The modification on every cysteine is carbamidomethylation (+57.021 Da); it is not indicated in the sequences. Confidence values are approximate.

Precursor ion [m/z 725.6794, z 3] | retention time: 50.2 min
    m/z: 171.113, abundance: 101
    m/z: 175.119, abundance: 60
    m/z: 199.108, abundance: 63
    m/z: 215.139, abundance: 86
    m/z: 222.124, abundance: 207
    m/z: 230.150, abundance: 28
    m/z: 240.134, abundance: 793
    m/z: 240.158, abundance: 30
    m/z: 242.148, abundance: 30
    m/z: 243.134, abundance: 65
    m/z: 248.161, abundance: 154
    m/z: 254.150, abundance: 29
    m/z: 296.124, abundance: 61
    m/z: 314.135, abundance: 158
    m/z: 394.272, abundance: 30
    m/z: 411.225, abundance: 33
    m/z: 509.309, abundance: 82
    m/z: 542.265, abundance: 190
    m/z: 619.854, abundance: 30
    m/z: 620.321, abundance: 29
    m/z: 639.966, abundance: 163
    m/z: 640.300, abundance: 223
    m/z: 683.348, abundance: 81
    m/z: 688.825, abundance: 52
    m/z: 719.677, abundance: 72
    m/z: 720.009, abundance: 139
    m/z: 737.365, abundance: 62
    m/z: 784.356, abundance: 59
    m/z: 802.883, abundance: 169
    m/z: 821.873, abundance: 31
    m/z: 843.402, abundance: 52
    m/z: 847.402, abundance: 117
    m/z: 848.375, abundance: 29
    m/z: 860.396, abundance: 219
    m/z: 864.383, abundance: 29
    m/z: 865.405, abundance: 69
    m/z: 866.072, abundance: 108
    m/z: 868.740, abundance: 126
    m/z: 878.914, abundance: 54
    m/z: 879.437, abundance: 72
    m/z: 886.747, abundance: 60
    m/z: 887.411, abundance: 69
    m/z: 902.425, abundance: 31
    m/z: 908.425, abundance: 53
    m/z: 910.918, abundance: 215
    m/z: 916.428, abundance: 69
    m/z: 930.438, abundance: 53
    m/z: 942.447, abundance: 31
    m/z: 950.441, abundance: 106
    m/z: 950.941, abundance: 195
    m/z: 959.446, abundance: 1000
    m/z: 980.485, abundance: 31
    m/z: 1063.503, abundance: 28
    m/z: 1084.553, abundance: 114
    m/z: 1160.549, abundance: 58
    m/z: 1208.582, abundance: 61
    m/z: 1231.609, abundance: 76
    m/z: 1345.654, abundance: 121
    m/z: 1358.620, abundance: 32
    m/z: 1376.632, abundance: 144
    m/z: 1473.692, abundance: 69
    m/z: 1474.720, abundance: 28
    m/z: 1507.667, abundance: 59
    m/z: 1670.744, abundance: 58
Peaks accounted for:
248.16 → y2
411.23 → y3
542.27 → y4
1084.55 → y9
1231.61 → y10
1345.65 → y11
737.37 → y12++
802.88 → y13++
860.40 → y14++
910.92 → y15++
959.45 → y16++
639.97 → y16+++
950.44 → y16-H2O++
950.94 → y16-NH3++
240.13 → b2-H2O
230.15 → a2
719.68 → p-H2O+++
720.01 → p-NH3+++
171.11 → internal-GL
199.11 → internal-PT
296.12 → internal-PTD-H2O
314.14 → internal-PTD
640.30 → y16+++ isotope
Putative peptide: EKPTDMQNFGLRTDMYTK - 99%
Mods: none
Mass error: +1.3 ppm
Bond coverage: 11 of 17
Source protein: SWI/SNF complex subunit SMARCC2 (SMARCC2, Q8TAQ2)
Position in protein: 567-584
Species: Homo sapiens
Measured neutral mass: 2174.016 Da

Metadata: The sample under study is from Homo sapiens. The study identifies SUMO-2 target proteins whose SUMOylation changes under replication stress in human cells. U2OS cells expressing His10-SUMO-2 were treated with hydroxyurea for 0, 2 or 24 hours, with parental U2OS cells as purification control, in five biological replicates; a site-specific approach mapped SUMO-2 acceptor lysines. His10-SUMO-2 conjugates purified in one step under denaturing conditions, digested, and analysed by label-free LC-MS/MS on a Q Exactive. Conditions of this sample: strain: U2OS; treatment: hydroxyurea; time: 24 h; extract: His10-SUMO-2 conjugate purification (denaturing). Protein cleavage by trypsin. The fragmentation method was HCD.